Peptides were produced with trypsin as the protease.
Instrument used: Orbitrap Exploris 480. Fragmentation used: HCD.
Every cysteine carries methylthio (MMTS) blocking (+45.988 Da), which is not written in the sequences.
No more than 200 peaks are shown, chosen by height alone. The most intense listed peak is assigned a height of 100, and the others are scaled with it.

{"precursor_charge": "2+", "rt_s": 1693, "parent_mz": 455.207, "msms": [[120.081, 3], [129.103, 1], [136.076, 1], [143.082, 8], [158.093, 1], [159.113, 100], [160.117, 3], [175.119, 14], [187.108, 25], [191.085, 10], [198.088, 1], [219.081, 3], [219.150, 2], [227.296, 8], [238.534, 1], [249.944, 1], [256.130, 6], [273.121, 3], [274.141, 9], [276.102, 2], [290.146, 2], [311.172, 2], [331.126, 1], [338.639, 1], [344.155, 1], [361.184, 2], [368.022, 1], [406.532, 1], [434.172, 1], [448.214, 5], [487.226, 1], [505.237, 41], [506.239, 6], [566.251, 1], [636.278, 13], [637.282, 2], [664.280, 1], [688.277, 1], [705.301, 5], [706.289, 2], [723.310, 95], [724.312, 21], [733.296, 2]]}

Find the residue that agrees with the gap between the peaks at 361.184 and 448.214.
Gap of 87.030 observed, consistent with residue mass 87.032 for serine (S).

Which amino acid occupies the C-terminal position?
Arginine, written R.

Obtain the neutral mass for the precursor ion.
It is 908.399 Da, since (m/z − 1.00728) × 2 gives that value.

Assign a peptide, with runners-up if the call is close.
#1 SVSMGSADR: 99%

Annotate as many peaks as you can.
175.12 is y1, 290.15 is y2, 361.18 is y3, 448.21 is y4, 505.24 is y5, 636.28 is y6, 723.31 is y7, 187.11 is b2, 274.14 is b3, 158.09 is y1-NH3, 273.12 is y2-NH3, 344.16 is y3-NH3, 487.23 is y5-H2O, 705.30 is y7-H2O, 706.29 is y7-NH3, 256.13 is b3-H2O, 159.11 is a2, 191.09 is internal-SM-CO, 219.08 is internal-SM, 276.10 is internal-SMG, 331.13 is internal-GSAD, 160.12 is a2 13C, 506.24 is y5 13C, 637.28 is y6 13C, 724.31 is y7 13C

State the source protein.
Protein ESSENTIAL FOR POTEXVIRUS ACCUMULATION 1 (EXA1, Q9FMM3), residues 1541 to 1549; the same sequence is also encoded elsewhere (other genes: 4).

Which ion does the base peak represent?
The signal at m/z 159.113 corresponds to a2, namely the first 2 residues (SV), charge 1+, minus CO.

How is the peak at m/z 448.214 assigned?
The ion at m/z 448.214 is y4, corresponding to the last 4 residues (SADR), charge 1+.